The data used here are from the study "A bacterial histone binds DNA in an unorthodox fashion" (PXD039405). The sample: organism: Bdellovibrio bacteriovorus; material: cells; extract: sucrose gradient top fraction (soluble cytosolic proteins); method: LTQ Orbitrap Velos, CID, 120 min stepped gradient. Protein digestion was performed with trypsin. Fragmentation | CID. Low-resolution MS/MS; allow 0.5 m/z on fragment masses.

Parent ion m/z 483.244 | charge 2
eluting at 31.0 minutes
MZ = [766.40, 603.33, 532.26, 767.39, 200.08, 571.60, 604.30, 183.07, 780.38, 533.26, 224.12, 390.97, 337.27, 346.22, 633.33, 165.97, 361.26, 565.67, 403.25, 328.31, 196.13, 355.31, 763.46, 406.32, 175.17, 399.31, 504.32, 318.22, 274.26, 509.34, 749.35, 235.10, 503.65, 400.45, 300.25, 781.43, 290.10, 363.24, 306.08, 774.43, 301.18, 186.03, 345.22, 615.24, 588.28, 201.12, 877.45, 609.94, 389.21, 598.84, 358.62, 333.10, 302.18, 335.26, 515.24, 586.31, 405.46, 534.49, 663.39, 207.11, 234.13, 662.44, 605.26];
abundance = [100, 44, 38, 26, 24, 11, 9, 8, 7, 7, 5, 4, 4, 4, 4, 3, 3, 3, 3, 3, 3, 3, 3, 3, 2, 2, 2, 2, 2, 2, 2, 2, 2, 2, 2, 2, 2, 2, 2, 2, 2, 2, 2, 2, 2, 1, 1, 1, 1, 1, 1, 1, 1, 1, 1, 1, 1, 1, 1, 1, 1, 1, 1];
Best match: AQYAGNSVR, 99%
Elemental formula: C40H64N14O14; Theoretical neutral mass: 964.4726 Da; Share of listed intensity explained: 71%; Bonds covered: 6 of 8; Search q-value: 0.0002; Protein: EF-hand domain-containing protein (B9G79_05675, A0A1Z3N6J7); Protein positions: 127-135; Species: Bdellovibrio bacteriovorus; Order not fixed by the main ion series: A1-Q2, G5-N6
What each peak is:
* 175.17 = y1
* 183.07 = b2-NH3
* 200.08 = b2
* 274.26 = y2
* 346.22 = b3-NH3
* 361.26 = y3
* 406.32 = a4
* 532.26 = y5
* 533.26 = y5 isotope
* 603.33 = y6
* 604.30 = y6 isotope
* 749.35 = y7-NH3
* 763.46 = a8
* 766.40 = y7
* 767.39 = y7 isotope